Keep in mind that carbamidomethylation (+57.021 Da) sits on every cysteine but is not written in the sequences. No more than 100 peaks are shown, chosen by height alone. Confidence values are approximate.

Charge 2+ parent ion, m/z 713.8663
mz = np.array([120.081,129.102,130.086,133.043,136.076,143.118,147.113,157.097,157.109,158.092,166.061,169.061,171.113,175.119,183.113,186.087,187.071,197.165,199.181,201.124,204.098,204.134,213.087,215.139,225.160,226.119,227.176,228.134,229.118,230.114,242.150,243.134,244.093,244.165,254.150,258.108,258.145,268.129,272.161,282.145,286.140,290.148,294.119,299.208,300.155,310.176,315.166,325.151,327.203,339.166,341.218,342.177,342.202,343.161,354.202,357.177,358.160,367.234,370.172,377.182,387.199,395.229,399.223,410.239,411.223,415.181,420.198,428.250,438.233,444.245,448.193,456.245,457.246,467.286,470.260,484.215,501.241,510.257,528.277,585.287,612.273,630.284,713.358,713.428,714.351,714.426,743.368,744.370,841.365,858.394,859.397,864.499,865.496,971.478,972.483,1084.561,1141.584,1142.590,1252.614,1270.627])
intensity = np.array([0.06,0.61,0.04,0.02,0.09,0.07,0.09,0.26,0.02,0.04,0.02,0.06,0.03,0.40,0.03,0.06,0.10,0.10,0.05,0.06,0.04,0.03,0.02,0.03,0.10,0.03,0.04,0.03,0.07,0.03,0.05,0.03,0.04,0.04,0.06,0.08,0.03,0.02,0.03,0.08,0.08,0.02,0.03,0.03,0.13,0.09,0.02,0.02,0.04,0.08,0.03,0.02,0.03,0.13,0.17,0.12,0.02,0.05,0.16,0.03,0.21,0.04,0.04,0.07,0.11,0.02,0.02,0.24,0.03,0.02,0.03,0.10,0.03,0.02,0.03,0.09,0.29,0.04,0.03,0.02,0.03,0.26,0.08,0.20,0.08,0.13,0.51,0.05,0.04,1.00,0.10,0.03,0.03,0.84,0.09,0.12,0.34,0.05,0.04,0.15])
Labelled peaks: 129.10 (a2); 143.12 (internal GL-CO); 157.10 (b2); 157.11 (y1-H2O); 158.09 (y1-NH3); 169.06 (internal EG-H2O); 171.11 (internal GL); 175.12 (y1); 187.07 (internal EG); 199.18 (internal LI-CO); 201.12 (internal VE-CO); 213.09 (internal PN[Deamidated]); 215.14 (internal IE-CO); 227.18 (internal LI); 229.12 (internal VE); 243.13 (internal IE); 244.09 (internal EN); 258.15 (a3); 268.13 (b3-H2O); 282.15 (internal EGL-H2O); 286.14 (b3); 290.15 (y2); 300.16 (internal EGL); 315.17 (a4); 325.15 (b4-H2O); 339.17 (internal IEN-H2O); 342.20 (internal LID); 343.16 (b4); 357.18 (internal IEN); 358.16 (internal DIE); 370.17 (y3-NH3); 387.20 (y3); 399.22 (internal VEGL); 428.25 (a5); 438.23 (b5-H2O); 456.25 (b5); 457.25 (b5 iso1); 484.22 (y4-NH3); 501.24 (y4); 612.27 (y5-H2O); 630.28 (y5); 743.37 (y6); 744.37 (y6 iso1); 841.37 (y7-NH3); 858.39 (y7); 859.40 (y7 iso1); 971.48 (y8); 972.48 (y8 iso1); 1084.56 (y9); 1141.58 (y10); 1142.59 (y10 iso1); 1252.61 (b12); 1270.63 (y11)
Best match: GVEGLIDIENPN[Deamidated]R
Confidence in the match: 99%
Calculated monoisotopic mass: 1425.7100 Da | Precursor error: +5.7 ppm | Matched intensity: 75% | Bonds covered: 11 of 12 | Measured neutral mass: 1425.718 Da | Order not shown by the fragments: G1-V2

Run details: The sample material stems from Homo sapiens. Experimental condition: clinical group: histologically normal; time: fetal; material: brain; extract: basic reversed-phase peptide fractionation; method: basic reversed-phase fractionation, LTQ Orbitrap Elite; fraction: 17. Proteins were digested with trypsin. Fragmentation was done with HCD.